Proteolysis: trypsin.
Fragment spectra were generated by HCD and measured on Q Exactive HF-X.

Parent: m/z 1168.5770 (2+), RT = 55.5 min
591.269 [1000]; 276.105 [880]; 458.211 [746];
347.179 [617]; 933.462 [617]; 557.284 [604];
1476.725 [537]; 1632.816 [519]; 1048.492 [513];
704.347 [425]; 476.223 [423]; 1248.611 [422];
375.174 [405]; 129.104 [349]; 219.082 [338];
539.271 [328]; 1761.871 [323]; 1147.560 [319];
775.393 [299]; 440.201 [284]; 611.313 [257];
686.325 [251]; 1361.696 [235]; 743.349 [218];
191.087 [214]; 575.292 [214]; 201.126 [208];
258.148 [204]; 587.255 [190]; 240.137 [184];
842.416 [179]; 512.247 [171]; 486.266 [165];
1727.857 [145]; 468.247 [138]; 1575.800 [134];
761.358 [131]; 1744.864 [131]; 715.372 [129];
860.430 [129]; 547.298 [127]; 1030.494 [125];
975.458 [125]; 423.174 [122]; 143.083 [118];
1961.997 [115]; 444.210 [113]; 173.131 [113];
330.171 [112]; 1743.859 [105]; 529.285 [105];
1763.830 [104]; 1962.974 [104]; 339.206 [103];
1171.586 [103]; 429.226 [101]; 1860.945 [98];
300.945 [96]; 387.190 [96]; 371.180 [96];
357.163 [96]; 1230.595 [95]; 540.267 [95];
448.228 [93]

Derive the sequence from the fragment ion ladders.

A precursor at m/z 1168.5770 with charge 2+ means a neutral mass of 2335.139 Da.

y series, C-terminal end first, starting from the mass of water plus a proton (19.018):
y ion 591.269: +572.251 = a gap of unknown composition
y ion 704.347: +113.078 = L/I
y ion 775.393: +71.046 = A
y ion 933.462: +158.069 = a mass that would fit A + S, or G + T
y ion 1048.492: +115.030 = D
y ion 1147.560: +99.068 = V
y ion 1248.611: +101.051 = T
y ion 1361.696: +113.085 = L/I
y ion 1476.725: +115.029 = D
y ion 1575.800: +99.075 = V
y ion 1632.816: +57.016 = G
y ion 1761.871: +129.055 = E
y ion 1860.945: +99.074 = V
Whole peptide (MH+) minus the last y ion: 475.20 = a gap of unknown composition

We read the b series from the N-terminus, starting from a proton (1.007):
b2 219.082: +218.075 = a mass that would fit A + M(+15.99), or M + S
b3 276.105: +57.023 = G
b4 375.174: +99.069 = V
b5 476.223: +101.049 = T
b6 575.292: +99.069 = V
b ion 761.358: +186.066 = a mass that would fit W, or A + D, or E + G
b ion 860.430: +99.072 = V
b ion 975.458: +115.028 = D

Together the steps give [218.075 Da]GVTVEGVDLTVD[158.069 Da]AL[572.251 Da], with each open stretch written as its mass. Leu and Ile weigh the same, so both are written L.

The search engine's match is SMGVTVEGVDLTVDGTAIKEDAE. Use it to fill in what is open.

- SM: calculated 218.073, observed 218.075
- GT: calculated 158.069, observed 158.069
- KEDAE: calculated 572.244, observed 572.251
Peptide mass: 2335.110 Da (calculated).

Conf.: very high
Marked peaks:
m/z 173.131: int. VT-CO
m/z 191.087: a2
m/z 201.126: int. VT
m/z 219.082: b2
m/z 240.137: int. KE-H2O
m/z 258.148: int. KE
m/z 276.105: b3
m/z 330.171: int. TVE
m/z 347.179: a4
m/z 357.163: b4-H2O
m/z 375.174: b4
m/z 387.190: int. TVEG
m/z 448.228: a5
m/z 458.211: b5-H2O
m/z 476.223: b5
m/z 547.298: a6
m/z 557.284: b6-H2O
m/z 575.292: b6
m/z 591.269: y5
m/z 686.325: b7-H2O
m/z 704.347: y6
m/z 743.349: b8-H2O
m/z 761.358: b8
m/z 775.393: y7
m/z 842.416: b9-H2O
m/z 860.430: b9
m/z 933.462: y9
m/z 975.458: b10
m/z 1048.492: y10
m/z 1147.560: y11
m/z 1171.586: b12-H2O
m/z 1230.595: y12-H2O
m/z 1248.611: y12
m/z 1361.696: y13
m/z 1476.725: y14
m/z 1575.800: y15
m/z 1632.816: y16
m/z 1743.859: y17-H2O
m/z 1744.864: y17-H2O isotope
m/z 1761.871: y17
m/z 1860.945: y18